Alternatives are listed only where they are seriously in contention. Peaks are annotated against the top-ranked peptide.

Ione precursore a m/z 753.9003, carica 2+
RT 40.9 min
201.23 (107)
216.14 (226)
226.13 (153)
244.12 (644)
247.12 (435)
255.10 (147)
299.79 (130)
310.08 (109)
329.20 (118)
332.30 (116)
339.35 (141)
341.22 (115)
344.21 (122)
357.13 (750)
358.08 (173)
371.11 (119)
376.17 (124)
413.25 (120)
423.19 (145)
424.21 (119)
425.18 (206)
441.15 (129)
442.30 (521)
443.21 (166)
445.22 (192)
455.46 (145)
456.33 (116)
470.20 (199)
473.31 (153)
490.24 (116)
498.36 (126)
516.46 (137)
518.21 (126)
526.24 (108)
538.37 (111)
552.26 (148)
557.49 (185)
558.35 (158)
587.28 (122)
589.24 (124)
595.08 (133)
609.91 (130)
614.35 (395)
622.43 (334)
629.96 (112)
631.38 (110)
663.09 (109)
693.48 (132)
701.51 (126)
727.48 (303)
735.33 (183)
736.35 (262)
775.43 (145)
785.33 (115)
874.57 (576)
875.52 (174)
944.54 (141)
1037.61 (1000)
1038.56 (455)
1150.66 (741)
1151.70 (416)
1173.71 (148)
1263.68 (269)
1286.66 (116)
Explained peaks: y4+ 442.30, y6+ +GD 614.35, y7+ +L 727.48, y8+ +F 874.57, y9+ +Y 1037.61, y10+ +I 1150.66, y11+ +I 1263.68, b2+ +NE 244.12, b3+ +I 357.13, b4+ +I 470.20, b2-H2O+ 226.13, a2+ 216.14, a3+ 329.20, b3+ 13C 358.08, y4+ 13C 443.21, y9+ 13C 1038.56, y10+ 13C 1151.70
Potential peptides: {"NEIIYFLGDGLPR": "high"}
Modified residues: none
Explained intensity: 51%
Cleavages seen: 7 of 12
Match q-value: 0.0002
Precursor neutral mass: 1505.786 Da
Residues the ladder does not order: N1-E2, G8-D9, G10-R13

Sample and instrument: An anaerobic enrichment culture dominated by Acetobacterium wieringae (with a minor Comamonas sp.) was grown on H2/bicarbonate with or without isoprene to find proteins involved in isoprene reduction to methylbutene. Label-free comparative metaproteomics of replicate cultures from both conditions was combined with metagenome-assembled genomes. Sample details: organism: enrichment culture (Acetobacterium wieringae and Comamonas sp.); material: cells; medium: H2/bicarbonate minimal medium; treatment: no isoprene; time: 10 days. Enzymatic digestion was performed using trypsin. For these measurements the instrument was Orbitrap Fusion Lumos and fragmentation was done by HCD. MS2 resolution: low (0.5 m/z tolerance).